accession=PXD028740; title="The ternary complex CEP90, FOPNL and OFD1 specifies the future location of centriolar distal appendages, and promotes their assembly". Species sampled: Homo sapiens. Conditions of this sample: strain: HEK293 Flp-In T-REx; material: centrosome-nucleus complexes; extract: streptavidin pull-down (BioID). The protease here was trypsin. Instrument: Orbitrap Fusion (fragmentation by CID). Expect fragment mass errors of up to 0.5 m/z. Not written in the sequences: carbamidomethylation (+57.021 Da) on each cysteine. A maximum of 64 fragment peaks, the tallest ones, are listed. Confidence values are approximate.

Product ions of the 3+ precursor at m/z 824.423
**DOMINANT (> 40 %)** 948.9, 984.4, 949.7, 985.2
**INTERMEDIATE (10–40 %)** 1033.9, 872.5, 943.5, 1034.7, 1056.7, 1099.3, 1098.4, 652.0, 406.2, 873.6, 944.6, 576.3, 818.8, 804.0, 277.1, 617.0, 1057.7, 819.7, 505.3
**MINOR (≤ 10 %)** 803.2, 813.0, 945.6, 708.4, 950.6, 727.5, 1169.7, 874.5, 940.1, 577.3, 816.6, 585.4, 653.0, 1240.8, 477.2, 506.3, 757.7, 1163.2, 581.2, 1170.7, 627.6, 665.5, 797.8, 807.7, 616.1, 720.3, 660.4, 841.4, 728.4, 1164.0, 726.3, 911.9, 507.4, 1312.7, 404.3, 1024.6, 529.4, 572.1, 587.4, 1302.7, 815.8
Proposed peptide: M[+15.9949]EEVAPVSVSDAALLAPEEIKEK (high)
Molecular formula: C107H179N25O39S | Intensity explained: 59% | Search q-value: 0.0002 | Protein match: U3 small nucleolar ribonucleoprotein protein MPP10 (MPHOSPH10, O00566) | Taxon: Homo sapiens | Cleavage: one end was not made by the enzyme | Stretches of unproven order: M1-E2, P6-V9, S10-A12, P17-I20, K21-K23
Peak assignments:
404.3 → y3 +KEK
872.5 → y7
943.5 → y8 +A
1056.7 → y9 +L
1169.7 → y10 +L
585.4 → y10++
1240.8 → y11 +A
757.7 → y14++ +SDA
948.9 → y18++
984.4 → y19++ +A
1033.9 → y20++ +V
1098.4 → y21++ +E
277.1 → b2 +M[+15.9949]E
406.2 → b3 +E
505.3 → b4 +V
576.3 → b5 +A
1302.7 → b13
652.0 → b13++
708.4 → b14++ +L
1024.6 → y20-H2O++
841.4 → b8-H2O
818.8 → precursor-H2O+++
506.3 → b4 isotope
577.3 → b5 isotope
873.6 → y7 isotope
944.6 → y8 isotope
1057.7 → y9 isotope
1170.7 → y10 isotope